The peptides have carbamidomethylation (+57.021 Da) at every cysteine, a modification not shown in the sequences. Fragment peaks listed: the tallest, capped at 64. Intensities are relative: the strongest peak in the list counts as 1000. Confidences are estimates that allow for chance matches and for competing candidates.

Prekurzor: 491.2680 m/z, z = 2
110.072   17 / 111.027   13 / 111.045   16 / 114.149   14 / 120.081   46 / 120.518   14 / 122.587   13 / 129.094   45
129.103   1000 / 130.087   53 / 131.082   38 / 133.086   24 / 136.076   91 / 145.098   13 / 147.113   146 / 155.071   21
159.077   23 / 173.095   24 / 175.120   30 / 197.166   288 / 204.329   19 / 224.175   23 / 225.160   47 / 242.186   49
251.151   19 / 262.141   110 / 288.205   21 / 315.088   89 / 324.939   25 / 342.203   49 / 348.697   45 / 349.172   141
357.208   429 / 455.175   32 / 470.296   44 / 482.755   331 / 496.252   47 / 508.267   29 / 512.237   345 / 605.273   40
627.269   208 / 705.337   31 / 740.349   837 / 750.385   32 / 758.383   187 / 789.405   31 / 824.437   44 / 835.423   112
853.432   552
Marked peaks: y1-H2O (129.103), y1-NH3 (130.087), Y immonium (136.076), y1 (147.113), b2-H2O (224.175), b2-NH3 (225.160), b2 (242.186), y2 (262.141), internal ILD (342.203), y3 (349.172), b4 (470.296), parent-NH3 2+ (482.755), y4 (512.237), y5 (627.269), y6 (740.349), b7 (835.423), y7 (853.432)
Match: KILDYSDK
Estimated probability: 0.99
Alternative assignments: -
Modified residues: none
Chemical formula: C44H72N10O15
Monoisotopic mass: 980.5179 Da
Taxon: Homo sapiens

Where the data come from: The sample was obtained from Homo sapiens. Fragment ions were generated by HCD.